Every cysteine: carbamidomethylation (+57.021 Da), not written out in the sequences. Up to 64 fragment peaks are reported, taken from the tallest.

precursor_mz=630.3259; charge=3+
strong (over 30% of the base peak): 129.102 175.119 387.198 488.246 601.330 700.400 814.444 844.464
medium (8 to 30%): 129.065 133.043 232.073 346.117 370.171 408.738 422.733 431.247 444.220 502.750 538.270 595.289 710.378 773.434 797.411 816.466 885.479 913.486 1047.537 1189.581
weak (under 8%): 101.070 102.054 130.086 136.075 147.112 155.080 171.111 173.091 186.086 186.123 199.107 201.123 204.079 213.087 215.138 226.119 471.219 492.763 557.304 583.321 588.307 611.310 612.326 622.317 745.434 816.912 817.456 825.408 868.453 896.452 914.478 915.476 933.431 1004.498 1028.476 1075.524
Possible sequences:
1. GAKSRTTAACANVLTPDR (very high, 99%)
Modifications: only the fixed ones; Chemical formula: C76H133N27O27S; Theoretical neutral mass: 1887.9585 Da; Backbone bonds with an ion: 11 of 17; Precursor neutral mass: 1887.956 Da; Order taken from the database: G1-A2, S4-T6, T7-A8, V13-L14, P16-D17
What each peak is: 101.07 a2 | 129.07 b2 | 133.04 imm. C(cam) | 155.08 internal TA-H2O | 171.11 internal TP-CO | 173.09 internal TA | 175.12 y1 | 186.09 internal AN | 199.11 internal TP | 204.08 internal AC-CO | 213.09 internal PD | 215.14 internal LT | 232.07 internal AC | 346.12 internal CAN | 370.17 y3-NH3 | 387.20 y3 | 422.73 b9 2+ | 471.22 y4-NH3 | 488.25 y4 | 502.75 b10 2+ | 538.27 b11 2+ | 583.32 b6-H2O | 595.29 b12 2+ | 601.33 b6 | 700.40 y6 | 745.43 a8 | 773.43 b8 | 797.41 y7-NH3 | 814.44 y7 | 816.47 a9 | 816.91 y15 2+ | 844.46 b9 | 868.45 y8-NH3 | 885.48 y8 | 1004.50 b10 | 1028.48 y9-NH3 | 1047.54 a11 | 1075.52 b11 | 1189.58 b12

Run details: Conditions of this sample: run type: standard. Ions fragmented via HCD. Origin: chemical peptide synthesis.